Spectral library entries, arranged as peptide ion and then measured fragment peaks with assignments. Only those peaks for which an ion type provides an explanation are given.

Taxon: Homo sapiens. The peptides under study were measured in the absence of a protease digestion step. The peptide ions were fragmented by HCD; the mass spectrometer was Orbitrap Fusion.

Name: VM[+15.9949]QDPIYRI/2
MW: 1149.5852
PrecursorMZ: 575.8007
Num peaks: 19
86.096 46 imm. L/I
183.113 75 b2-CH4SO
183.149 74 internal PI-CO
211.144 61 internal PI
247.111 229 b2
276.101 45 internal M[+15.9949]Q
288.203 88 y2
391.129 57 internal M[+15.9949]QD
434.241 42 y3-NH3
451.267 100 y3
490.197 103 b4
510.253 84 b8 2+
526.266 82 y8 2+
543.802 114 precursor-CH4SO 2+
644.378 46 y5-NH3
661.404 999 y5
776.430 184 y6
887.465 68 y7-NH3
904.489 484 y7
Probability: 99%

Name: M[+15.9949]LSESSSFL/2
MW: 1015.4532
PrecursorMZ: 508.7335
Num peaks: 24
86.096 480 imm. L/I
120.081 999 imm. F
132.102 459 y1
173.128 59 internal LS-CO
197.128 29 b2-CH4SO
201.123 23 internal LS
217.082 29 internal SE
233.132 132 a2
261.127 128 b2
279.170 173 y2
304.114 25 internal SES
330.148 33 b3-H2O
348.159 42 b3
459.191 30 b4-H2O
477.203 41 b4
499.730 48 precursor-H2O 2+
546.224 31 b5-H2O
564.235 48 b5
633.256 35 b6-H2O
651.267 29 b6
720.287 244 b7-H2O
738.297 158 b7
867.354 141 b8-H2O
885.365 206 b8
Probability: 99%

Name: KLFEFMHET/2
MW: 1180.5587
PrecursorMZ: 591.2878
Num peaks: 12
86.096 203 imm. L/I
101.107 86 a1
110.071 999 imm. H
120.080 296 imm. F
224.175 79 b2-H2O
231.097 253 y2-H2O
242.186 93 b2
386.167 327 y3
424.188 112 internal FEF
517.210 78 y4
664.282 137 y5
940.388 139 y7
Probability: 99%